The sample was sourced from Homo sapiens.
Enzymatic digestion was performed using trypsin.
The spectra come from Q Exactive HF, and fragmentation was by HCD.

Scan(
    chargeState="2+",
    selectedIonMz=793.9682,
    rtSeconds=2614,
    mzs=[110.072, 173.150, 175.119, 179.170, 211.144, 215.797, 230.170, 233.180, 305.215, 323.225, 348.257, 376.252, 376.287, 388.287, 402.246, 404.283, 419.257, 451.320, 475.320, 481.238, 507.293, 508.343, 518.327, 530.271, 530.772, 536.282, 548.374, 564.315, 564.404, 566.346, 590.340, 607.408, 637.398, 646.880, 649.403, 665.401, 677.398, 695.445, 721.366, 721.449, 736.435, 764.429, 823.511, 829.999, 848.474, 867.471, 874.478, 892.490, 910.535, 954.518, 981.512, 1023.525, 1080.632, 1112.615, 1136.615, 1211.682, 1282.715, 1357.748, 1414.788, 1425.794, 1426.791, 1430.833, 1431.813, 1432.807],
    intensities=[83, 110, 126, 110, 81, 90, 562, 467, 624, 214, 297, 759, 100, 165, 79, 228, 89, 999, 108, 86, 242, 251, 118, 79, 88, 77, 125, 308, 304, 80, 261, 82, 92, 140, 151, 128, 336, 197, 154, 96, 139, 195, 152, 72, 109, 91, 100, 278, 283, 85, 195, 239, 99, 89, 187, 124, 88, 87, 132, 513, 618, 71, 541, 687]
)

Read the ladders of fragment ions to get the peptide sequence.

For precursor m/z 793.9682 and charge 2+: neutral mass 1585.922 Da.

Series: y; read from: C-terminus; start: water plus a proton (19.018):
y1 451.320: +432.302 = K(+304.21)
y2 564.404: +113.084 = L/I
y3 695.445: +131.041 = M
y4 823.511: +128.066 = Q
y5 910.535: +87.024 = S
y7 1080.632: +170.097 = a gap (could be A + V, or G + L/I, in either order)
y8 1211.682: +131.050 = M
What is left from the last y ion to MH+: 375.25 = A with the terminal +304.21

The b series is read from the N-terminus and starts from a proton (1.007):
b1 376.252: +375.245 = A with the terminal +304.21
b2 507.293: +131.041 = M
b3 564.315: +57.022 = G
b4 677.398: +113.083 = L/I
b5 764.429: +87.031 = S
b6 892.490: +128.061 = Q
b7 1023.525: +131.035 = M
b8 1136.615: +113.090 = L/I
Gap from the last b ion to MH+ - H2O: 432.30 = K(+304.21)

The peptide that matches is [+304.2071]-AMGISQMLK[+304.2071], with a calculated mass of 1585.918 Da. Note that the steps do not separate L from I.

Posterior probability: 99%
Marked peaks: 305.215 intact tag | 348.257 a1 | 376.252 b1 | 451.320 y1 | 507.293 b2 | 564.315 b3 | 564.404 y2 | 649.403 a4 | 677.398 b4 | 695.445 y3 | 736.435 a5 | 764.429 b5 | 823.511 y4 | 874.478 b6-18 | 892.490 b6 | 910.535 y5 | 1023.525 b7 | 1080.632 y7 | 1136.615 b8 | 1211.682 y8